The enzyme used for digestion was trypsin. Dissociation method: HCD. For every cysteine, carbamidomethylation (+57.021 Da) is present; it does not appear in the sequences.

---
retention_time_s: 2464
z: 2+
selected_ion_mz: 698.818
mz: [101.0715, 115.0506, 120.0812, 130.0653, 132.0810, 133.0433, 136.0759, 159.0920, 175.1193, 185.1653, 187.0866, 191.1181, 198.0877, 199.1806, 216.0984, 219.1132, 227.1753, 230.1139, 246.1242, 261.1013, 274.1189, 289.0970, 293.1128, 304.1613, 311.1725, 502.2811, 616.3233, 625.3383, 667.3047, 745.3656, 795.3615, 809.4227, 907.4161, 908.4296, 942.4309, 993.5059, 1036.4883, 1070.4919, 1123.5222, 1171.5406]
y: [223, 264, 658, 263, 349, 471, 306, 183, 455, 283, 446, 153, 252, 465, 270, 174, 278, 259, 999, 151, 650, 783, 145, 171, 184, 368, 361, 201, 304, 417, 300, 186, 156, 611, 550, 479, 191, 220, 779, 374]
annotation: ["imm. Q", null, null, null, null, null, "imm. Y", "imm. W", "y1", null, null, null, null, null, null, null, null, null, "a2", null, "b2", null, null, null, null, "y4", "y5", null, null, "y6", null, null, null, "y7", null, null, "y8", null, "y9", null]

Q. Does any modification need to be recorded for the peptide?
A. None.

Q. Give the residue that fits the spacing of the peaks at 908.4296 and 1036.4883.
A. The distance between the peaks is 128.0587, which fits the residue mass of glutamine (Q), 128.0586.

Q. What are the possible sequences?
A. SWSQYENPMVR (prob. 0.99)
Probably co-isolated: LLTQFQYAEER (2+, m/z 699.36): b2 227.1753, y2 304.1613, y5 667.3047, y6 795.3615, y7 942.4309, y8 1070.4919, y9 1171.5406